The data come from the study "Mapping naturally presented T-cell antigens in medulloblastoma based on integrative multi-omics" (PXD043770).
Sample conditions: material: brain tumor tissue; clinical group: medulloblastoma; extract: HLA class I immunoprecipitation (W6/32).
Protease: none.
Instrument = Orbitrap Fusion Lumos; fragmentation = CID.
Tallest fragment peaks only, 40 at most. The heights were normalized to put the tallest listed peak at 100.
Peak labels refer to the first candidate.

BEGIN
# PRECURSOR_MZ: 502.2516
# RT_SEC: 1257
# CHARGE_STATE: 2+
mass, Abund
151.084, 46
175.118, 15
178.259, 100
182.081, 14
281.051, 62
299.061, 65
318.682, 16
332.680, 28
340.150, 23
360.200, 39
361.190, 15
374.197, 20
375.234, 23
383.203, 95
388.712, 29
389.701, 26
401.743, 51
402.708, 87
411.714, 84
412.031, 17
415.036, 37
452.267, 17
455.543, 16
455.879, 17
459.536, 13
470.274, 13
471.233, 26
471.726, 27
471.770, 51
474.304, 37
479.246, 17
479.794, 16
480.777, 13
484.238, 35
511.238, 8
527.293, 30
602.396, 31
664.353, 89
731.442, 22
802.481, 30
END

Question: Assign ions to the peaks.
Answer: y1 (182.081), y3 (340.150), b4 (470.274), b5 (527.293), b6 (664.353), b6^2+ (332.680), b7^2+ (383.203), b8^2+ (411.714), b7-18^2+ (374.197), b8-18^2+ (402.708)

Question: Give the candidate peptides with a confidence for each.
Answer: RELAGHTGY, firm, 98%
Another precursor seems to contribute: TTAEKVLSR (2+), giving y1 (175.118), y3 (375.234), y4 (474.304), y5 (602.396), y6 (731.442), y7 (802.481)